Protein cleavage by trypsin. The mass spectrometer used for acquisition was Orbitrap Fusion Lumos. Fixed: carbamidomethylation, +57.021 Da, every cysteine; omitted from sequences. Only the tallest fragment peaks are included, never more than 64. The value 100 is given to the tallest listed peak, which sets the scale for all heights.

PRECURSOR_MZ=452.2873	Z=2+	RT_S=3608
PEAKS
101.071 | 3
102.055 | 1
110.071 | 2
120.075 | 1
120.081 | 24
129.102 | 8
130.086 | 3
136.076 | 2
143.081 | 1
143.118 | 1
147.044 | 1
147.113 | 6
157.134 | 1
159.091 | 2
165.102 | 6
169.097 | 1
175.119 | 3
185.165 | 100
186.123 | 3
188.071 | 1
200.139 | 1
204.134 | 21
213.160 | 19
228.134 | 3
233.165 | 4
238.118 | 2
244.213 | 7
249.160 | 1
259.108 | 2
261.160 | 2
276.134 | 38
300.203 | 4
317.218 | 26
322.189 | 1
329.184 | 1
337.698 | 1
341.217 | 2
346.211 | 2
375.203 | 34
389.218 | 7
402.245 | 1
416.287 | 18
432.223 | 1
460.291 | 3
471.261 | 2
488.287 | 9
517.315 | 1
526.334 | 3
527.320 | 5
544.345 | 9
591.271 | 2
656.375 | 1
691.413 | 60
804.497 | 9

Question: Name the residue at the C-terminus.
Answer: Lysine, i.e. K.

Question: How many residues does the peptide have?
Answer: Length: 8 residues.

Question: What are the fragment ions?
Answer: 101.07 (Q immonium) | 120.08 (F immonium) | 129.10 (y1-18) | 130.09 (y1-17) | 147.11 (y1) | 185.17 (a2) | 186.12 (y2-18) | 200.14 (int QV-28) | 204.13 (y2) | 213.16 (b2) | 228.13 (int QV) | 233.17 (int IF-28) | 261.16 (int IF) | 276.13 (int FQ) | 317.22 (y3) | 337.70 (y6-17^2) | 341.22 (int QVI) | 346.21 (y6^2) | 375.20 (int FQV) | 389.22 (int IFQ) | 416.29 (y4) | 460.29 (a4) | 471.26 (b4-17) | 488.29 (b4) | 527.32 (y5-17) | 544.35 (y5) | 691.41 (y6) | 804.50 (y7)

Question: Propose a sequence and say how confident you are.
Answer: VIFQVIGK
Confidence in the match: confident, 99%

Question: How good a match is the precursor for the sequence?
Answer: m/z (calc) = 452.2867; error = +1.2 ppm.

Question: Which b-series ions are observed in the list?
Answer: b2 and b4.

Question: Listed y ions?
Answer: y1, y2, y3, y4, y5, y6 and y7.